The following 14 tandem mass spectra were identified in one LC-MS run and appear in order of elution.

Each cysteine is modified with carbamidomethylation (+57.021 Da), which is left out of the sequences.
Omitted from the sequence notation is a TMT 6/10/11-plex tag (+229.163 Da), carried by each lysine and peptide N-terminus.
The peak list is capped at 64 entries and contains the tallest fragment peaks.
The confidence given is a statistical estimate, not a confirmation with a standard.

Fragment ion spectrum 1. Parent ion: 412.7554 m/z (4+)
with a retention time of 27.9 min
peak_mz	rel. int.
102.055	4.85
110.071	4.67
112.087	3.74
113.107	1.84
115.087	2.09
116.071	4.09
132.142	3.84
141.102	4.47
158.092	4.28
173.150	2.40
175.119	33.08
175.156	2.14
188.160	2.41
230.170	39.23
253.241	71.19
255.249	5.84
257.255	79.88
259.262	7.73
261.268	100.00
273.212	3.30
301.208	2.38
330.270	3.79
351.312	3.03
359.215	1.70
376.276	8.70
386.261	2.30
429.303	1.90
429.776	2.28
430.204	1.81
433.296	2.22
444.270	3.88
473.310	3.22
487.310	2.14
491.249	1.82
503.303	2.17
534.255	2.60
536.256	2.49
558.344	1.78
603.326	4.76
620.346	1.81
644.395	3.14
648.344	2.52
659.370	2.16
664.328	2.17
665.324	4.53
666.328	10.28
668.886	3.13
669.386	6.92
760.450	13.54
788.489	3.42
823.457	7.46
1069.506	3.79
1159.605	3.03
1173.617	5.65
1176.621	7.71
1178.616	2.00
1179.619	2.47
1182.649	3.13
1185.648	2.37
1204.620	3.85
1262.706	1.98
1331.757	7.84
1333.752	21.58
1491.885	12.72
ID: AKAEEKER
Confidence in the match: fairly confident, 90%
PTMs: only the fixed ones
Chemical formula: C63[13C]12H129N16[15N]3O21
Calculated mass: 1646.9924 Da
Error: +0.1 ppm
Matched intensity: 17%
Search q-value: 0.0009
Protein: Troponin I (MGAL_10B028656, A0A8B6HST1)
Protein's organism: Mytilus galloprovincialis
Precursor neutral mass: 1646.992 Da
Stretches of unproven order: K2-E4, E5-E7
Ion assignments: E immonium at 102.055, R-NH3 immonium at 112.087, y1-NH3 at 158.092, y1 at 175.119, tag ion at 230.170, a1 at 273.212, b1 at 301.208, b4²⁺ at 429.776, y3-NH3 at 644.395

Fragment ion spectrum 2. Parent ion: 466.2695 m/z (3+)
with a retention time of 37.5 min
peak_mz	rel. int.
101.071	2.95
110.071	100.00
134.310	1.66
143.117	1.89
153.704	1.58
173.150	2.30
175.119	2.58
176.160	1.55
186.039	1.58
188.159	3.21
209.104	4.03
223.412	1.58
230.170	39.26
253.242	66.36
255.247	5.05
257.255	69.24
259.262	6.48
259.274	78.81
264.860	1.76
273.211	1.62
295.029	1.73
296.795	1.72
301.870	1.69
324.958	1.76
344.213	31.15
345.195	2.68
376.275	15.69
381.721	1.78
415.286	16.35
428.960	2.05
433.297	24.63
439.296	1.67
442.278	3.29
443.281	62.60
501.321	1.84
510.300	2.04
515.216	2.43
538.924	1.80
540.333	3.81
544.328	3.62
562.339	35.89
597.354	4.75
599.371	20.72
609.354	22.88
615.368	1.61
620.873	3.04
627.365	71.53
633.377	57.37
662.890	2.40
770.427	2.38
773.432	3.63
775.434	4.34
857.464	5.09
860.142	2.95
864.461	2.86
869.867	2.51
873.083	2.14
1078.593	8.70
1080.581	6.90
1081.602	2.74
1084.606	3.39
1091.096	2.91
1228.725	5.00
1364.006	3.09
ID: NVPSHAEGK
Confidence in the match: confident, 99%
PTMs: only the fixed ones
Chemical formula: C55[13C]8H103N15[15N]2O18
Calculated mass: 1395.7876 Da
Error: -0.7 ppm
Matched intensity: 61%
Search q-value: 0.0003
Protein: Uncharacterized protein (MGAL_10B086313, A0A8B6H7L9)
Protein's organism: Mytilus galloprovincialis
Precursor neutral mass: 1395.787 Da
Stretches of unproven order: none
Ion assignments: H immonium at 110.071, internal HA at 209.104, tag ion at 230.170, b1 at 344.213, y1 at 376.275, a2 at 415.286, y2 at 433.297, b2 at 443.281, b3 at 540.333, y3-H2O at 544.328, y3 at 562.339, a4 at 599.371, b4-H2O at 609.354, y4-H2O at 615.368, b4 at 627.365, y4 at 633.377, y5 at 770.427, y6 at 857.464

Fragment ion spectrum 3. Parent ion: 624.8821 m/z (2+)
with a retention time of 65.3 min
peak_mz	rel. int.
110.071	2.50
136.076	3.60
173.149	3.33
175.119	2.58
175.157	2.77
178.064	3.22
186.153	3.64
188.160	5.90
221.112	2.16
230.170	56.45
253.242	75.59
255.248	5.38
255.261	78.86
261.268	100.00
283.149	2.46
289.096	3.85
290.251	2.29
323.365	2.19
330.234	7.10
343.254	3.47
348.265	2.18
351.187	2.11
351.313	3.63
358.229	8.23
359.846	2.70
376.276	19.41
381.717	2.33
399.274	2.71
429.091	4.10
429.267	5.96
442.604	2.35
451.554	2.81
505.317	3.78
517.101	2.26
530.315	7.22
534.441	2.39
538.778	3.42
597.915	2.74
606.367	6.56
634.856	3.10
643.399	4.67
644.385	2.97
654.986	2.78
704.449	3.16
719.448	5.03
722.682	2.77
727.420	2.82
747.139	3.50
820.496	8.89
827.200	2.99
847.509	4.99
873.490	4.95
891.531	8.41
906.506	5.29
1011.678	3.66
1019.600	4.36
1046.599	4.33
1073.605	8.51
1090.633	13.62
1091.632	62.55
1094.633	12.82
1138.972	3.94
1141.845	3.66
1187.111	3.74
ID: QATLTEK
Confidence in the match: fairly confident, 90%
PTMs: only the fixed ones
Chemical formula: C49[13C]8H99N11[15N]2O17
Calculated mass: 1247.7491 Da
Error: +0.4 ppm
Matched intensity: 23%
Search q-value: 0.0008
Protein: Numb (MGAL_10B030547, A0A8B6DVH1)
Protein's organism: Mytilus galloprovincialis
Precursor neutral mass: 1247.750 Da
Stretches of unproven order: none
Ion assignments: tag ion at 230.170, a1 at 330.234, b1 at 358.229, y1 at 376.276, b2 at 429.267, y2 at 505.317, b3 at 530.315, y3 at 606.367, b4 at 643.399, y4 at 719.448, b5-NH3 at 727.420, y5 at 820.496, b6 at 873.490, y6 at 891.531

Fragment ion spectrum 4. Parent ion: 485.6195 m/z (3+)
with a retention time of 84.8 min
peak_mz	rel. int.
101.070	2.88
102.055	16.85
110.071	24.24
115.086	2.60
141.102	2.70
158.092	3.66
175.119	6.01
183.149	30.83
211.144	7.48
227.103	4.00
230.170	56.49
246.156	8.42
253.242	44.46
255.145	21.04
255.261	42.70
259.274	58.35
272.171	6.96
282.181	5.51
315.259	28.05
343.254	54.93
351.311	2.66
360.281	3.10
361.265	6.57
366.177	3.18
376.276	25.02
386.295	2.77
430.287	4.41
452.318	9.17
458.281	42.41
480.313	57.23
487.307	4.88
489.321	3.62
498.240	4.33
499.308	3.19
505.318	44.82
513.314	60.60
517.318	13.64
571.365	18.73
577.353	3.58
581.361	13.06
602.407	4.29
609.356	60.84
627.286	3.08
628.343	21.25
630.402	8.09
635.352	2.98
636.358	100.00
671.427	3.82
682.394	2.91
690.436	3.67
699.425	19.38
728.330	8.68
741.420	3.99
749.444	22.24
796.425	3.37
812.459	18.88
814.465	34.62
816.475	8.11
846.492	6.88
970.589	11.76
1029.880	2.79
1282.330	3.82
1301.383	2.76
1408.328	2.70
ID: IHEPIMEK
Confidence in the match: confident, 99%
PTMs: only the fixed ones
Chemical formula: C60[13C]8H113N13[15N]2O17S
Calculated mass: 1453.8369 Da
Error: -0.1 ppm
Matched intensity: 51%
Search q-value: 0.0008
Protein: Eukaryotic translation initiation factor 3 subunit A (MGAL_10B047468, A0A8B6EYI6)
Protein's organism: Mytilus galloprovincialis
Precursor neutral mass: 1453.837 Da
Stretches of unproven order: none
Ion assignments: E immonium at 102.055, H immonium at 110.071, internal PI-CO at 183.149, internal PI at 211.144, internal EP at 227.103, tag ion at 230.170, a1 at 315.259, b1 at 343.254, y1 at 376.276, a2 at 452.318, b2 at 480.313, y2-H2O at 487.307, y2 at 505.318, a3 at 581.361, b3 at 609.356, y3 at 636.358, y4 at 749.444, y5 at 846.492

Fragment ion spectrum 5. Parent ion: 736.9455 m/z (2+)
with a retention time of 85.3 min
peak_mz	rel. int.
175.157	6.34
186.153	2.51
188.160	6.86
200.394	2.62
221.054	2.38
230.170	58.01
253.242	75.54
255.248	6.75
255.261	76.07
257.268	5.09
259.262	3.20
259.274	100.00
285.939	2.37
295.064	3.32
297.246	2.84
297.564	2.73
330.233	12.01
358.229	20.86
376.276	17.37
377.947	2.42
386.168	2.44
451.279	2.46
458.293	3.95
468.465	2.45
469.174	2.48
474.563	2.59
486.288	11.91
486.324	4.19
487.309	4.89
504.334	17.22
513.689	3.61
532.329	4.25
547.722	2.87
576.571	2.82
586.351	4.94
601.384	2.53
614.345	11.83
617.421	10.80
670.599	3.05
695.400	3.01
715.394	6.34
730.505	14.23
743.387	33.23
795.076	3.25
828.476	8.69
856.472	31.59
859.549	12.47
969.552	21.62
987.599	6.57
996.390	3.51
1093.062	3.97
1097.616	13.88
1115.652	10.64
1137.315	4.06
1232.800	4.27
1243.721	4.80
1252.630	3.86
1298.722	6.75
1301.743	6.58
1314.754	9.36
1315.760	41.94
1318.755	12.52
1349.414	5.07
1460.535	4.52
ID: QQQELLQK
Confidence in the match: confident, 99%
PTMs: only the fixed ones
Chemical formula: C59[13C]8H115N15[15N]2O19
Calculated mass: 1471.8764 Da
Error: +0.0 ppm
Matched intensity: 43%
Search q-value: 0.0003
Protein: Pericentriolar material 1 protein (MGAL_10B075933, A0A8B6DK06)
Protein's organism: Mytilus galloprovincialis
Precursor neutral mass: 1471.876 Da
Stretches of unproven order: none
Ion assignments: tag ion at 230.170, a1 at 330.233, b1 at 358.229, y1 at 376.276, internal QQE at 386.168, a2 at 458.293, b2 at 486.288, y2-H2O at 486.324, y2-NH3 at 487.309, y2 at 504.334, a3 at 586.351, b3 at 614.345, y3 at 617.421, a4 at 715.394, y4 at 730.505, b4 at 743.387, a5 at 828.476, b5 at 856.472, y5 at 859.549, b6 at 969.552, y6 at 987.599, b7 at 1097.616, y7 at 1115.652

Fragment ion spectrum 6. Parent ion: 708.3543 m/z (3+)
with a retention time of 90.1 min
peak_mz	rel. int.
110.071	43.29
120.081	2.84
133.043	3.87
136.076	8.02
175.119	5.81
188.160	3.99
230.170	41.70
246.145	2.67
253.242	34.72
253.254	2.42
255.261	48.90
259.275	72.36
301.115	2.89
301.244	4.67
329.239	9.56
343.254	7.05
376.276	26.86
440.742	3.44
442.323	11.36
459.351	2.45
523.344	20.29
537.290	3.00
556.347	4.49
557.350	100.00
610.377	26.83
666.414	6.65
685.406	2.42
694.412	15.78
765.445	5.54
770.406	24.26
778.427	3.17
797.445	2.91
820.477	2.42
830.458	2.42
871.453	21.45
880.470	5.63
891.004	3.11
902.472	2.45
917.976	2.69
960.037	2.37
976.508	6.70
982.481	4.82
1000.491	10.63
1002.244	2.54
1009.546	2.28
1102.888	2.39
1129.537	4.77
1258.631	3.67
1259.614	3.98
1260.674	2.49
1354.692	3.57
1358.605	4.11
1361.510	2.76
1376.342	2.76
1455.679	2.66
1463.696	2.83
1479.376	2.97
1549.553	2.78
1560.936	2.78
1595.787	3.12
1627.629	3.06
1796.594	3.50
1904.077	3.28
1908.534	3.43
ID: VIDHADNEETCSFK
Confidence in the match: confident, 99%
PTMs: only the fixed ones
Chemical formula: C85[13C]8H145N21[15N]2O31S
Calculated mass: 2122.0407 Da
Error: +0.2 ppm
Matched intensity: 60%
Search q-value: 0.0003
Protein: Uncharacterized protein (MGAL_10B087800, A0A8B6HRU8)
Protein's organism: Mytilus galloprovincialis
Precursor neutral mass: 2122.041 Da
Stretches of unproven order: none
Ion assignments: H immonium at 110.071, F immonium at 120.081, C(cam) immonium at 133.043, tag ion at 230.170, internal ADN at 301.115, a1 at 301.244, b1 at 329.239, y1 at 376.276, b6²⁺ at 440.742, b2 at 442.323, y2 at 523.344, b3 at 557.350, y3 at 610.377, a4 at 666.414, b4 at 694.412, b5 at 765.445, y4 at 770.406, y5 at 871.453, b6 at 880.470, b7-H2O at 976.508, y6-H2O at 982.481, y6 at 1000.491, y7 at 1129.537, y9 at 1358.605

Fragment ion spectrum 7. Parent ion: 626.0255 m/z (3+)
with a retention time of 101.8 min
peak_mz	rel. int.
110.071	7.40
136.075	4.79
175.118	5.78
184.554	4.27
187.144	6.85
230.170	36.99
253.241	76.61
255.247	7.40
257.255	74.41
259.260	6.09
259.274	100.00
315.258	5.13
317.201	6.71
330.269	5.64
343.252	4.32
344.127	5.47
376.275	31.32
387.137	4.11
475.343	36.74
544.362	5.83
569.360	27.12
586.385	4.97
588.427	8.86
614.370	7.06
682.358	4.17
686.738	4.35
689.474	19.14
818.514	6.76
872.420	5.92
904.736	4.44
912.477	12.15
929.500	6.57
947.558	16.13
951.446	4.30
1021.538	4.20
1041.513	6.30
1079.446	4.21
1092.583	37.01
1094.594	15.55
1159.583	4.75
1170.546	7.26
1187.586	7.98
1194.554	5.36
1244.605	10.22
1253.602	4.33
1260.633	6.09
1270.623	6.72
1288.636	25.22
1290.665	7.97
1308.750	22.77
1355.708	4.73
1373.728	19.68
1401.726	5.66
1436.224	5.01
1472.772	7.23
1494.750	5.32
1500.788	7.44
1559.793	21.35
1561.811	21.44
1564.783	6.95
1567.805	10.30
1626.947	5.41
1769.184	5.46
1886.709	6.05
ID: SIRPMDEETIVK
Confidence in the match: confident, 99%
PTMs: only the fixed ones
Chemical formula: C76[13C]8H144N18[15N]2O25S
Calculated mass: 1875.0541 Da
Error: +0.3 ppm
Matched intensity: 36%
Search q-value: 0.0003
Protein: Pyruvate dehydrogenase E1 component subunit beta (MGAL_10B004524, A0A8B6FHZ6)
Protein's organism: Mytilus galloprovincialis
Precursor neutral mass: 1875.055 Da
Stretches of unproven order: I2-R3, P4-D6
Ion assignments: tag ion at 230.170, b1 at 317.201, internal PMD at 344.127, y1 at 376.275, y2 at 475.343, b3-NH3 at 569.360, b3 at 586.385, y3 at 588.427, y4 at 689.474, y5 at 818.514, b6-NH3 at 912.477, b6 at 929.500, y6 at 947.558, b7-NH3 at 1041.513, b8 at 1187.586, a9 at 1260.633, b9-H2O at 1270.623, b9 at 1288.636, y9 at 1290.665, a10 at 1373.728, b10 at 1401.726, b11 at 1500.788

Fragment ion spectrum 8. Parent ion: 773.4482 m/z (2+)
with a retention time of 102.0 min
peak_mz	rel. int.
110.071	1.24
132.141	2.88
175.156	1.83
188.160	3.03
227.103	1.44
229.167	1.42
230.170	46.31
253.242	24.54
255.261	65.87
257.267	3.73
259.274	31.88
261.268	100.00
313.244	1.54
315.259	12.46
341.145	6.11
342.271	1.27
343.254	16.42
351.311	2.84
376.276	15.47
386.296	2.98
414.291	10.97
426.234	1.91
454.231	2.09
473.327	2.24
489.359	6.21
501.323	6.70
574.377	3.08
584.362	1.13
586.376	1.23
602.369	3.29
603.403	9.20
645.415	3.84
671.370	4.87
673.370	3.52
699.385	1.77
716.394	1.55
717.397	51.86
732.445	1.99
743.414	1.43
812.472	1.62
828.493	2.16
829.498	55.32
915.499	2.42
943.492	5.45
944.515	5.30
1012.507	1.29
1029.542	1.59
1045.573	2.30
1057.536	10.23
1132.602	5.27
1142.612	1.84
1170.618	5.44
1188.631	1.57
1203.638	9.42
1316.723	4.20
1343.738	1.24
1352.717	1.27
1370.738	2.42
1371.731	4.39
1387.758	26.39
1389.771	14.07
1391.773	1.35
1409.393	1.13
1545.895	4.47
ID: LASTDPENIK
Confidence in the match: confident, 99%
PTMs: only the fixed ones
Chemical formula: C62[13C]8H118N14[15N]2O22
Calculated mass: 1544.8816 Da
Error: +0.2 ppm
Matched intensity: 49%
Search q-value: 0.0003
Protein: Uncharacterized protein (MGAL_10B081996, A0A8B6C387)
Protein's organism: Mytilus galloprovincialis
Precursor neutral mass: 1544.882 Da
Stretches of unproven order: none
Ion assignments: tag ion at 230.170, a1 at 315.259, internal PEN at 341.145, b1 at 343.254, y1 at 376.276, a2 at 386.296, b2 at 414.291, internal PENI at 454.231, a3 at 473.327, y2 at 489.359, b3 at 501.323, a4 at 574.377, b4-H2O at 584.362, y3-NH3 at 586.376, b4 at 602.369, y3 at 603.403, b5-H2O at 699.385, b5 at 717.397, y4 at 732.445, y5-NH3 at 812.472, y5 at 829.498, a7 at 915.499, b7 at 943.492, y6 at 944.515, a8 at 1029.542, y7 at 1045.573, b8 at 1057.536, y8 at 1132.602, b9 at 1170.618, y9 at 1203.638, precursor at 1545.895

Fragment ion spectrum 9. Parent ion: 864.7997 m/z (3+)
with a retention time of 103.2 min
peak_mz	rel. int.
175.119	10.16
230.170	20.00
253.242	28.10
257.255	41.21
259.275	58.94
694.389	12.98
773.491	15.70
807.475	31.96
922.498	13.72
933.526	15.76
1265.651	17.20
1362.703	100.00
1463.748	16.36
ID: KADCPVTPSQQDIGVTYVR
Confidence in the match: confident, 99%
PTMs: only the fixed ones
Chemical formula: C107[13C]8H188N28[15N]2O35S
Calculated mass: 2591.3783 Da
Error: -0.4 ppm
Matched intensity: 66%
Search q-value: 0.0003
Precursor neutral mass: 2591.377 Da
Stretches of unproven order: K1-D3, P5-V6, S9-Q11, G14-V18
Ion assignments: y1 at 175.119, tag ion at 230.170, y6 at 694.389, b3 at 773.491, y7 at 807.475, y8 at 922.498, b4 at 933.526, y11 at 1265.651, y12 at 1362.703, y13 at 1463.748

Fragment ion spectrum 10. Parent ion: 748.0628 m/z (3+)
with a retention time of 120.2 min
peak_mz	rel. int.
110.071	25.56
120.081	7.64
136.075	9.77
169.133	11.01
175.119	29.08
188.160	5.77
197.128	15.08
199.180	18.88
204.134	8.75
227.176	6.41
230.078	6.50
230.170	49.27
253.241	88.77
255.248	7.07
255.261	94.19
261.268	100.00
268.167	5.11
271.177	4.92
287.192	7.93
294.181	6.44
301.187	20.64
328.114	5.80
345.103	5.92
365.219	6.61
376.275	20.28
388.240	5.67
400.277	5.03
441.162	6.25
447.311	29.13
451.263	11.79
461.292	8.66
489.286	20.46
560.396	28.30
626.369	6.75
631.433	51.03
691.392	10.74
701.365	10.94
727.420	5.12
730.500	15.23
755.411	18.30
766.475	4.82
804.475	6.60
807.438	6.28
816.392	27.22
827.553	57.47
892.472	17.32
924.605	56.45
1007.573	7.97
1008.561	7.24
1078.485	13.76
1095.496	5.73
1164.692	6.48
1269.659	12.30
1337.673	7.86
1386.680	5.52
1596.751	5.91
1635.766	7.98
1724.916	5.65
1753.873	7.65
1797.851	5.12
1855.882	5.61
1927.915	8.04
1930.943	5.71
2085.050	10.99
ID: GTTPDDFDKQVEYLR
Confidence in the match: confident, 99%
PTMs: only the fixed ones
Chemical formula: C94[13C]8H158N22[15N]2O32
Calculated mass: 2241.1683 Da
Error: -0.8 ppm
Matched intensity: 20%
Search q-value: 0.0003
Protein: Sulfhydryl light chain (MGAL_10B058084, A0A8B6H183)
Protein's organism: Mytilus galloprovincialis
Precursor neutral mass: 2241.167 Da
Stretches of unproven order: P4-D5, F7-D8, Q10-E12, Y13-L14
Ion assignments: F immonium at 120.081, Y immonium at 136.075, y1 at 175.119, tag ion at 230.170, y2-NH3 at 271.177, b1 at 287.192, b2 at 388.240, y3 at 451.263, a3 at 461.292, b3 at 489.286, b5 at 701.365, y6 at 807.438, b6 at 816.392, b8 at 1078.485, y7 at 1164.692

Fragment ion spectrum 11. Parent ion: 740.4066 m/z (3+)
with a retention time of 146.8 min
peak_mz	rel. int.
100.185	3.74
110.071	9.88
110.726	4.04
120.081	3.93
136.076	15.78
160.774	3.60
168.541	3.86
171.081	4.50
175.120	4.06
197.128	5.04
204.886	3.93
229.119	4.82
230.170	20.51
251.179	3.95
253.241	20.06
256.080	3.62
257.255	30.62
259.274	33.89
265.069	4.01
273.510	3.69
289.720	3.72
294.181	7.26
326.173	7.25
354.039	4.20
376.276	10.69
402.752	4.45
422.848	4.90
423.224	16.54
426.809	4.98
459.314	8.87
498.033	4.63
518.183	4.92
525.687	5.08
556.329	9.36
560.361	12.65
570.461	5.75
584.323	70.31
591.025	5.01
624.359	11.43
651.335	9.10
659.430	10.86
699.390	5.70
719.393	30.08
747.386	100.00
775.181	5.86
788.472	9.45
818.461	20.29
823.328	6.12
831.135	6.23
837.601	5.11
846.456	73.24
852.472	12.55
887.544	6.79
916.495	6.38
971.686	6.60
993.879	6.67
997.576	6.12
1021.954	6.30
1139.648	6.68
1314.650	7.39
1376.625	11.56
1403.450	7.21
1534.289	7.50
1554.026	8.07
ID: GPAEYVPPVEVEVTM(ox)K
Confidence in the match: fairly confident, 90%
PTMs: oxidation on M15
Chemical formula: C95[13C]8H165N19[15N]2O30S
Calculated mass: 2218.1961 Da
Error: +0.8 ppm
Matched intensity: 61%
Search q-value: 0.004
Protein: Major vault protein (MGAL_10B032723, A0A8B6C603)
Protein's organism: Mytilus galloprovincialis
Precursor neutral mass: 2218.198 Da
Stretches of unproven order: G1-E4, P7-V11, E12-V13, T14-M15
Ion assignments: Y immonium at 136.076, internal VP at 197.128, internal VE at 229.119, tag ion at 230.170, internal VPP at 294.181, internal PVE at 326.173, y1 at 376.276, internal PPVE at 423.224, y2-CH4SO at 459.314, a4 at 556.329, y3-CH4SO at 560.361, b4 at 584.323, y3 at 624.359, internal PPVEVE at 651.335, y4-CH4SO at 659.430, a5 at 719.393, b5 at 747.386, y5-CH4SO at 788.472, a6 at 818.461, b6 at 846.456, y5 at 852.472, y6-CH4SO at 887.544

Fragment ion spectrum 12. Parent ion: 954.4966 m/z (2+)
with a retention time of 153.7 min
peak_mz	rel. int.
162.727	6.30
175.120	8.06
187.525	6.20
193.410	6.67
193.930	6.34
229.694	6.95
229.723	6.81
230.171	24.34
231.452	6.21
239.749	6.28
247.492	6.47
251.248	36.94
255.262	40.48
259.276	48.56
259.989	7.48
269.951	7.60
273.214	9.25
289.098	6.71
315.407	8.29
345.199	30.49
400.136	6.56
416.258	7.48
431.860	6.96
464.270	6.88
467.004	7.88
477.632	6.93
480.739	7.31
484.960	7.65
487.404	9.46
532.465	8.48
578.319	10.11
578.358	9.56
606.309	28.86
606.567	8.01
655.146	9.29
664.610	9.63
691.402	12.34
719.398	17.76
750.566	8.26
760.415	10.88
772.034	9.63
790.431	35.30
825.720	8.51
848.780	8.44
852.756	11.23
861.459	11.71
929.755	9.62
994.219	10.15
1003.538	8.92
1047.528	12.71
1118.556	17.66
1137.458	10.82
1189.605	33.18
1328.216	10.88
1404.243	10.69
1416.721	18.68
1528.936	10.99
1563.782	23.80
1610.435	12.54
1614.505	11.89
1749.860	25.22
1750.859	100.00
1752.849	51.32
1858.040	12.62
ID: DFNLAQETCQLAIR
Confidence in the match: confident, 99%
PTMs: only the fixed ones
Chemical formula: C79[13C]4H135N22[15N]O26S
Calculated mass: 1906.9774 Da
Error: +0.7 ppm
Matched intensity: 31%
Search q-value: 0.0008
Precursor neutral mass: 1906.979 Da
Stretches of unproven order: Q6-E7, C9-I13
Ion assignments: y1 at 175.120, tag ion at 230.171, b1 at 345.199, a2 at 464.270, a3 at 578.319, b3 at 606.309, a4 at 691.402, b4 at 719.398, y6 at 760.415, b5 at 790.431, y7 at 861.459, b7 at 1047.528, y9 at 1118.556, y10 at 1189.605, y12 at 1416.721, y13 at 1563.782

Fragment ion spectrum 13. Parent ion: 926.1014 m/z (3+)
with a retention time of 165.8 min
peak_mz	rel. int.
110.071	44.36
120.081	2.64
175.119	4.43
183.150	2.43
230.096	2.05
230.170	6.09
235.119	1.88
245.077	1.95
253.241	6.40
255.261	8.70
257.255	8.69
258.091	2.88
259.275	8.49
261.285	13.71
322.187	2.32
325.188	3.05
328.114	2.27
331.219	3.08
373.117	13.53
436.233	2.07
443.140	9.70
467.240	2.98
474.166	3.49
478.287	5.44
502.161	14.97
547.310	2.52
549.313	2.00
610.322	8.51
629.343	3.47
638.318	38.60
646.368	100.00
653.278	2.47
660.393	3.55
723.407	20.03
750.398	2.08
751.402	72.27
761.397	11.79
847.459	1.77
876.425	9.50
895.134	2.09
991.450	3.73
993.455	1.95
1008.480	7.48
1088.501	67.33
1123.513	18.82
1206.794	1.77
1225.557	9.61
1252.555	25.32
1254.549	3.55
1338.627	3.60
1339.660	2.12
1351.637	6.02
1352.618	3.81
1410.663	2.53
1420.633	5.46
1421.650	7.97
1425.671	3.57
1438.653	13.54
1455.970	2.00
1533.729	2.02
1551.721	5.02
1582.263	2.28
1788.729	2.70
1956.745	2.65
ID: TFCLPCDEVSIHPDDDPINFR
Confidence in the match: confident, 99%
PTMs: only the fixed ones
Chemical formula: C118[13C]4H183N30[15N]O39S2
Calculated mass: 2775.2835 Da
Error: -0.4 ppm
Matched intensity: 85%
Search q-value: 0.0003
Precursor neutral mass: 2775.282 Da
Stretches of unproven order: P5-C6
Ion assignments: H immonium at 110.071, F immonium at 120.081, y1 at 175.119, internal PC-CO at 230.096, tag ion at 230.170, internal HP at 235.119, internal DE at 245.077, internal PC at 258.091, y2 at 322.187, internal PIN at 325.188, internal PDD at 328.114, b1 at 331.219, internal PCD at 373.117, y3 at 436.233, internal PDDD at 443.140, b2 at 478.287, internal PCDE at 502.161, y4 at 549.313, a3 at 610.322, y5-NH3 at 629.343, b3 at 638.318, y5 at 646.368, internal PDDDPI at 653.278, a4 at 723.407, b4 at 751.402, y6 at 761.397, y7 at 876.425, y8 at 991.450, b6 at 1008.480, y9 at 1088.501, b7 at 1123.513, y10 at 1225.557, b8 at 1252.555, y11 at 1338.627, b9 at 1351.637, a10 at 1410.663, b10-H2O at 1420.633, y12 at 1425.671, b10 at 1438.653, b11-H2O at 1533.729, b11 at 1551.721

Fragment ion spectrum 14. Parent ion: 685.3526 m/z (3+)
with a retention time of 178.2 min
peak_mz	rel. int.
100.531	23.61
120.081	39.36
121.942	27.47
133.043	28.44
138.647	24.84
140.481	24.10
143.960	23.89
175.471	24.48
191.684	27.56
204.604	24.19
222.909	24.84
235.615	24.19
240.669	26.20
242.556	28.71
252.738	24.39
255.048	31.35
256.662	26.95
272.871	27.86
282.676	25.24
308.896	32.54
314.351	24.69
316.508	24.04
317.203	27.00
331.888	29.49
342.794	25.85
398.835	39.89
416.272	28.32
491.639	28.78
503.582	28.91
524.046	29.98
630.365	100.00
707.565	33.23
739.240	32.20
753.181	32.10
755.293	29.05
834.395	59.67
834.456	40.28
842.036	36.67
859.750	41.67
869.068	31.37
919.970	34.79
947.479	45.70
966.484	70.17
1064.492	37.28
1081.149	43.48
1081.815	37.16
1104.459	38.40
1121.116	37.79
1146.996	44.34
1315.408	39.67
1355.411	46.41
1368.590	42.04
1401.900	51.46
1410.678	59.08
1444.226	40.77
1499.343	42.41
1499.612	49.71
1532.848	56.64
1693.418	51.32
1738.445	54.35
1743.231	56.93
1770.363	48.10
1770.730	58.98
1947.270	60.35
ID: SVVDFGCILNDTEVTR
Confidence in the match: fairly confident, 90%
PTMs: only the fixed ones
Chemical formula: C85[13C]4H145N22[15N]O30S
Calculated mass: 2053.0353 Da
Error: +0.3 ppm
Matched intensity: 15%
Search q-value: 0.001
Protein: Hydrocephalus-inducing protein (MGAL_10B001985, A0A8B6ER63)
Protein's organism: Mytilus galloprovincialis
Precursor neutral mass: 2053.036 Da
Stretches of unproven order: V3-D4, F5-G6, C7-I8, N10-R16
Ion assignments: F immonium at 120.081, C(cam) immonium at 133.043, b1 at 317.203, b2 at 416.272, b4 at 630.365, y7 at 834.395, b6 at 834.456, y8 at 947.479

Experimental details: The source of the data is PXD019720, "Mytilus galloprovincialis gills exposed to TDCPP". The sample material stems from Mytilus galloprovincialis. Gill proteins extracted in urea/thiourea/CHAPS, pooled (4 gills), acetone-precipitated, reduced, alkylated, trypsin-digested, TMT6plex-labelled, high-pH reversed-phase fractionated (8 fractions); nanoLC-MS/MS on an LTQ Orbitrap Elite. Digestion enzyme: trypsin. The peptides were measured on LTQ Orbitrap Elite.